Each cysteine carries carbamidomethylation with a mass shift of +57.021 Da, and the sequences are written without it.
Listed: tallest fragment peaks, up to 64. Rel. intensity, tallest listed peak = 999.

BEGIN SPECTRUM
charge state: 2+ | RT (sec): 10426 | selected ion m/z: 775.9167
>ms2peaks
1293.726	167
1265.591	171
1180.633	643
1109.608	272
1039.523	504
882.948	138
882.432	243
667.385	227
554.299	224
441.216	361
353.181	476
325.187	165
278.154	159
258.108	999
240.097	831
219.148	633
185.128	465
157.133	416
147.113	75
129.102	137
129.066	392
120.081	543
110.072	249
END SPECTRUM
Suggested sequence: EQIANNTILLYMK
Match probability: 99%
Could also be: -
Modified residues: none; Formula: C69H115N17O21S; Calculated monoisotopic mass: 1549.8174 Da; Precursor error: +0.9 ppm; Intensity explained: 64%; Bond coverage: 8 of 12; Protein match: Glutaredoxin (grxD, Q88NX2); Protein positions: 9-21; Measured neutral mass: 1549.819 Da; Residues the ladder does not order: E1-Q2, N5-I8
Peak labels:
m/z 129.102: y1-H2O
m/z 147.113: y1
m/z 157.133: internal-IA-CO
m/z 185.128: internal-IA
m/z 240.097: b2-H2O
m/z 258.108: b2
m/z 278.154: y2
m/z 353.181: b3-H2O
m/z 441.216: y3
m/z 554.299: y4
m/z 667.385: y5
m/z 1109.608: y9
m/z 1180.633: y10
m/z 1293.726: y11

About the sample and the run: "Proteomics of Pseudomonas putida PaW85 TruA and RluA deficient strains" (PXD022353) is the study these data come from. Organism(s): Pseudomonas putida KT2440. The sample: strain: PaW85 (KT2440 isogenic); material: whole cells; genotype: wild type; medium: M9 glucose + casamino acids; time: mid-log phase. The enzyme used for digestion was trypsin. Data acquired on LTQ Orbitrap XL.